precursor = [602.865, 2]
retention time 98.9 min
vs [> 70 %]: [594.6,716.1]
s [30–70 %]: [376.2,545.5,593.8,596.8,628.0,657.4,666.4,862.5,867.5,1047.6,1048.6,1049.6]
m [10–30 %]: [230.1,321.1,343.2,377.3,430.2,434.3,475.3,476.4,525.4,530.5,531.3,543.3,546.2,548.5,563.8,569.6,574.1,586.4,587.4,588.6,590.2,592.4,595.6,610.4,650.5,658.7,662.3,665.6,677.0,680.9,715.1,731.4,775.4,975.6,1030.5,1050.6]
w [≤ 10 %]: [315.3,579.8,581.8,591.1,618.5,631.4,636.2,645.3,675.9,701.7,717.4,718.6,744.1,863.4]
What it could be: {"(+229.16)-LSLNPIYR": 0.99}
Modified residues: a TMT 6/10/11-plex tag on the N-terminus
Molecular formula: C53[13C]4H94N13[15N]O14
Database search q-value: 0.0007
Protein match: Rho GTPase-activating protein 6 (ARHGAP6, O43182)
Position in protein: 401-408
Protein's organism: Homo sapiens
Neutral mass: 1203.715 Da
Stretches of unproven order: P5-I6
Marked peaks: y5 662.3; y6 +L 775.4; y7 +S 862.5; b1 +(+229.16)-L 343.2; b2 +S 430.2; b3 +L 543.3; b4 +N 657.4; b6 +PI 867.5; b7 +Y 1030.5; y2-NH3 321.1; b3-H2O 525.4; a1 315.3; precursor-H2O^2+ 593.8; y7 isotope 863.4

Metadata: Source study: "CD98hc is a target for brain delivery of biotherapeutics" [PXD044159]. The specimen is from Homo sapiens. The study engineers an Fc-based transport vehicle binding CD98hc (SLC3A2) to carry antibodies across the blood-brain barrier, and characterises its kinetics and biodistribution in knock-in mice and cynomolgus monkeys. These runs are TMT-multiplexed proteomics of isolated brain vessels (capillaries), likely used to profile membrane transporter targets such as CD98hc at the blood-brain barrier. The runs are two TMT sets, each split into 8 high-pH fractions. enzyme=trypsin. Instrument = Orbitrap Fusion; fragmentation = CID. Expect fragment mass errors of up to 0.5 m/z.